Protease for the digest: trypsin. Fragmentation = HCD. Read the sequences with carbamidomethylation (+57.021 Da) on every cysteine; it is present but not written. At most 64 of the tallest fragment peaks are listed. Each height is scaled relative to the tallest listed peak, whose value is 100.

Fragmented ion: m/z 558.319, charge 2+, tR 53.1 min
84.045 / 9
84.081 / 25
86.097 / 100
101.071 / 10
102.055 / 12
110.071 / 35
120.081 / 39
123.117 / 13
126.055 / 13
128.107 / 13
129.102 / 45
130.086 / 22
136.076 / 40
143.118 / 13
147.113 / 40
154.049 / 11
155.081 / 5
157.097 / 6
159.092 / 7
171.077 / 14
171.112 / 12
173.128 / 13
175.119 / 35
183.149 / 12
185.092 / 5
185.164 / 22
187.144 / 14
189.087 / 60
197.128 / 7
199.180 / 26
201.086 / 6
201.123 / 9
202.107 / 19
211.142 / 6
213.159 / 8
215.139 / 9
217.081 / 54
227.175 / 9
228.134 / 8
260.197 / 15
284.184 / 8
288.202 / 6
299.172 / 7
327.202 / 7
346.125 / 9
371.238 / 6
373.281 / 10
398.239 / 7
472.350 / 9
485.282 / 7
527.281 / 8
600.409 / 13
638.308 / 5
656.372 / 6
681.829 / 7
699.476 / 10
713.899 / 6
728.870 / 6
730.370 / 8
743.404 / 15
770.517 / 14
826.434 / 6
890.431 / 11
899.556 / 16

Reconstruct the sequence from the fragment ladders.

The precursor at m/z 558.319 with charge 2+ has a neutral mass of 1114.623 Da.

y series | from C-terminus | start H2O + H+ (19.018):
y1 147.113: +128.095 = K
y2 260.197: +113.084 = L/I
y3 373.281: +113.084 = L/I
y4 472.350: +99.069 = V
y5 600.409: +128.059 = Q
y6 699.476: +99.067 = V
y7 770.517: +71.041 = A
y8 899.556: +129.039 = E
From the last y ion up to MH+: 216.07 = a mass that would fit D + T, or E + S

With a proton (1.007) as the starting point, the b ladder from the N-terminus reads:
b2 217.081: +216.074 = a mass that would fit D + T, or E + S
b3 346.125: +129.044 = E

What the steps support is {216.074}EAVQVLLK; they leave the rest open. Any L could be I.

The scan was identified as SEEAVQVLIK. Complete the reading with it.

216.074 = SE (calculated 216.075)
Whole peptide: calculated 1114.623 Da, measured 1114.623.

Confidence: 0.99
Identified fragments: immonium E-H2O at 84.045, immonium K-NH3 at 84.081, immonium L/I at 86.097, immonium Q at 101.071, immonium E at 102.055, y1-H2O at 129.102, y1-NH3 at 130.086, y1 at 147.113, a2 at 189.087, b2 at 217.081, y2 at 260.197, internal AVQ at 299.172, internal VQV at 327.202, b3 at 346.125, y3 at 373.281, internal AVQV at 398.239, y4 at 472.350, y5 at 600.409, y6 at 699.476, y7 at 770.517, y8 at 899.556